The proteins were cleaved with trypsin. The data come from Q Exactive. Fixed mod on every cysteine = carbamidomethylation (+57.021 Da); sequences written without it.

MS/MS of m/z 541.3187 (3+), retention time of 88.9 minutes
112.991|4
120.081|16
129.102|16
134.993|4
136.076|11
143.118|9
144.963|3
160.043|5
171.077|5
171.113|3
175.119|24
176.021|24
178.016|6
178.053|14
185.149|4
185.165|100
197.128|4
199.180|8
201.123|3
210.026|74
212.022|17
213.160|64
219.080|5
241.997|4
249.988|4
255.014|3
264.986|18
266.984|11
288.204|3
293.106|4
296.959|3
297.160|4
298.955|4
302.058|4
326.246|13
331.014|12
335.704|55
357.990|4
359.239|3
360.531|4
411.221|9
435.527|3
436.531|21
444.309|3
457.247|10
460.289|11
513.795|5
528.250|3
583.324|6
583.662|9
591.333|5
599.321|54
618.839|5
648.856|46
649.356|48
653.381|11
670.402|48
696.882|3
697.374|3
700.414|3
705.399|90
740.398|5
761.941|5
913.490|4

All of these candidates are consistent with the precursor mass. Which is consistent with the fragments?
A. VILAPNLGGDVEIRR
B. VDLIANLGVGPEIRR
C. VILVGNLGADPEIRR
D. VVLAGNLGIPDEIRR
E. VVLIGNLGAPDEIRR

Option C: VILVGNLGADPEIRR.

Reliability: confident
Assignments:
143.118 int(LG-CO)
171.113 int(LG)
175.119 y1
185.165 a2
213.160 b2
326.246 b3
335.704 y5^2+
444.309 y3
457.247 y8^2+
513.795 y9^2+
599.321 y11^2+
648.856 y12^2+
649.356 y12^2+ iso1
653.381 y5-NH3
670.402 y5
696.882 y13-NH3^2+
705.399 y13^2+
761.941 y14^2+
913.490 y8